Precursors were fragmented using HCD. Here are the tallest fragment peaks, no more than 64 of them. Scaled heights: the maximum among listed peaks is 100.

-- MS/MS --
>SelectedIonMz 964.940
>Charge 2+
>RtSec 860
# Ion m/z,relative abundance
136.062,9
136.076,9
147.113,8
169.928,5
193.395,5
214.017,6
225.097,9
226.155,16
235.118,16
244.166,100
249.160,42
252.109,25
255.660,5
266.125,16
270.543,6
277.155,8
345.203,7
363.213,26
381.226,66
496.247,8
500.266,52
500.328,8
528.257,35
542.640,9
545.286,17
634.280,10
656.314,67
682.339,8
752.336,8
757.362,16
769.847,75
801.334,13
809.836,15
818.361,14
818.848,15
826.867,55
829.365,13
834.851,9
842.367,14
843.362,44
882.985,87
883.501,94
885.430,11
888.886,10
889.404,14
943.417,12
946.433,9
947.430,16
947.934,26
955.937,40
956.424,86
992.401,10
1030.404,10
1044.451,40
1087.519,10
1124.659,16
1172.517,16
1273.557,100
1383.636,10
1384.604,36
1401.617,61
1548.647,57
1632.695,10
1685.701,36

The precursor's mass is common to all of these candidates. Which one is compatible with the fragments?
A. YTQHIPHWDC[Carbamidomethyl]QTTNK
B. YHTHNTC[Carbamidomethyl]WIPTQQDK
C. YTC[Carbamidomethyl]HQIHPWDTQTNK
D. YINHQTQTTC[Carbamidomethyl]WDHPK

D fits best. Matched ions (b and y): 2 for A, 1 for B, 2 for C and 22 for D.

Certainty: secure
Marked peaks: y1 147.113; y2 244.166; y3 381.226; y4 496.247; y5 682.339; y6 842.367; y7 943.417; y8 1044.451; y9 1172.517; y10 1273.557; y11 1401.617; y12++ 769.847; y13++ 826.867; b2 277.155; b4 528.257; b5 656.314; b6 757.362; b7 885.430; b9 1087.519; b12 1548.647; b13 1685.701; b13++ 843.362; y2-H2O 226.155; y3-H2O 363.213; y11-H2O 1383.636; y11-NH3 1384.604; y13-NH3++ 818.361; b13-NH3++ 834.851; a2 249.160; a4 500.266; precursor-H2O++ 955.937; precursor-NH3++ 956.424; internal-HP 235.118; internal-NH 252.109; internal-HQ 266.125; imm. Y 136.076